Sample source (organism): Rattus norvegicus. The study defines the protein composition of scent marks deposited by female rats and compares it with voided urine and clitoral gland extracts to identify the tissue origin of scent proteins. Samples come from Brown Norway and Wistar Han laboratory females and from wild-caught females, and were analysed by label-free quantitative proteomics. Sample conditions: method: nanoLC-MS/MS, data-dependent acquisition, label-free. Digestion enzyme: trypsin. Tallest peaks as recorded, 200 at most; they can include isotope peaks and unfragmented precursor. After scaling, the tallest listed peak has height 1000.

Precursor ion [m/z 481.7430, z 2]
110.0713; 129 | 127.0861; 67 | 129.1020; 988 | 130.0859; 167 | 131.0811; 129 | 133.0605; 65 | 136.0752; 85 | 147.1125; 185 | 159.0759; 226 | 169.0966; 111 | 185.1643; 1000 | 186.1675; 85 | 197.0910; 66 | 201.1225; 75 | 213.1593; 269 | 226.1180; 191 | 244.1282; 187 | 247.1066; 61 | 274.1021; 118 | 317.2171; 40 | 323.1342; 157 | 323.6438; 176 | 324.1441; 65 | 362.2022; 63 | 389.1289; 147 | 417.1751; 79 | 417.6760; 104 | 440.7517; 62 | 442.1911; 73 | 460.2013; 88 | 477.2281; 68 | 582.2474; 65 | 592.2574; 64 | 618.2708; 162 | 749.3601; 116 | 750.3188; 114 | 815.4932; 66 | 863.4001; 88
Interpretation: VLSADDKTN - almost certain
Modified residues: none
Molecular formula: C39H67N11O17
Calculated monoisotopic mass: 961.4716 Da
Matched intensity: 36%
Order not fixed by the main ion series: S3-A4, K7-T8
Peak annotations: 133.0605 [y1+], 185.1643 [a2+], 186.1675 [a2+ iso1], 213.1593 [b2+], 274.1021 [internal-SAD], 362.2022 [y3+], 389.1289 [internal-SADD], 460.2013 [y4-NH3+], 477.2281 [y4+], 592.2574 [y5+], 750.3188 [y7+], 863.4001 [y8+]